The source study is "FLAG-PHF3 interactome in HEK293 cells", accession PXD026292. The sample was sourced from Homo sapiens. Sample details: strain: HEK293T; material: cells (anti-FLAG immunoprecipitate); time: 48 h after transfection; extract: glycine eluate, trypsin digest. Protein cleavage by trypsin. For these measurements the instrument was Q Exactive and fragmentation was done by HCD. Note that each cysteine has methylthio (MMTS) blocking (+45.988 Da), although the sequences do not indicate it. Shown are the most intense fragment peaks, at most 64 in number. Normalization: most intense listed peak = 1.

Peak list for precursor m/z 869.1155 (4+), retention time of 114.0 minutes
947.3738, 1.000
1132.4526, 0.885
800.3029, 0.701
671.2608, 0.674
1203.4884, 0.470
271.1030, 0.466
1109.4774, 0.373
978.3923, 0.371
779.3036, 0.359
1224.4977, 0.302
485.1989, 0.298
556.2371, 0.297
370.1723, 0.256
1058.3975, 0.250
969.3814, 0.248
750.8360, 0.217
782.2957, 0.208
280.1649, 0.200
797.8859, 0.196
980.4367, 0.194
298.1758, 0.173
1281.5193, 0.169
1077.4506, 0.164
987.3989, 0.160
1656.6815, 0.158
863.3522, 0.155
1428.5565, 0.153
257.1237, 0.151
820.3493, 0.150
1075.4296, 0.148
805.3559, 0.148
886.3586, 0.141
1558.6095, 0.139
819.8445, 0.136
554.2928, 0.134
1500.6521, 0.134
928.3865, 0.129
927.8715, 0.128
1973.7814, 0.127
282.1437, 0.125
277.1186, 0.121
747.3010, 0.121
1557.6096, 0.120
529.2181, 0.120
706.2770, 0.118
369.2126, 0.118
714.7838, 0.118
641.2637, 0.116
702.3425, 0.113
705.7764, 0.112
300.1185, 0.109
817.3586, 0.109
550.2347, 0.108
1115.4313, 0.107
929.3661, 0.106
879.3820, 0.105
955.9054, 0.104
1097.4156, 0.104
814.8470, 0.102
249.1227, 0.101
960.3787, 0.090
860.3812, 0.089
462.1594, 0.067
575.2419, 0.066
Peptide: TEDSIRDYEDGM[Oxidation]EVDTTPTVAGQFEDADVDH
Confidence in the match: 0.99
PTMs: oxidation on M12 | Molecular formula: C143H213N37O62S | Monoisotopic mass: 3472.4372 Da | Matched intensity: 85% | Backbone bonds with an ion: 21 of 30 | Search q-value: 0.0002 | Protein match: Methylosome subunit pICln (CLNS1A, P54105) | Species: Homo sapiens | Observed mass: 3472.433 Da
Peak labels: internal FE-CO = 249.1227, internal AGQ = 257.1237, y2 = 271.1030, internal FE = 277.1186, internal PTV-H2O = 280.1649, internal PTV = 298.1758, internal PTVA = 369.2126, y3 = 370.1723, y4 = 485.1989, y9-H2O++ = 529.2181, internal PTVAGQ = 554.2928, y5 = 556.2371, b11++ = 641.2637, y6 = 671.2608, b6 = 702.3425, b12-H2O++ = 705.7764, b12-NH3++ = 706.2770, b12++ = 714.7838, y14++ = 750.8360, b13++ = 779.3036, y7-H2O = 782.2957, y7 = 800.3029, b7 = 817.3586, b14-H2O++ = 819.8445, b14-H2O++ isotope = 820.3493, b15++ = 886.3586, b16-H2O++ = 927.8715, y8-H2O = 929.3661, y8 = 947.3738, b17-H2O++ = 978.3923, b8 = 980.4367, b17++ = 987.3989, y9-NH3 = 1058.3975, y9 = 1075.4296, b19-H2O++ = 1077.4506, b9 = 1109.4774, y10-NH3 = 1115.4313, y10 = 1132.4526, y11 = 1203.4884, b10 = 1224.4977, b11 = 1281.5193, b12 = 1428.5565, y14 = 1500.6521, b13 = 1557.6096, b13 isotope = 1558.6095, b14 = 1656.6815, b17 = 1973.7814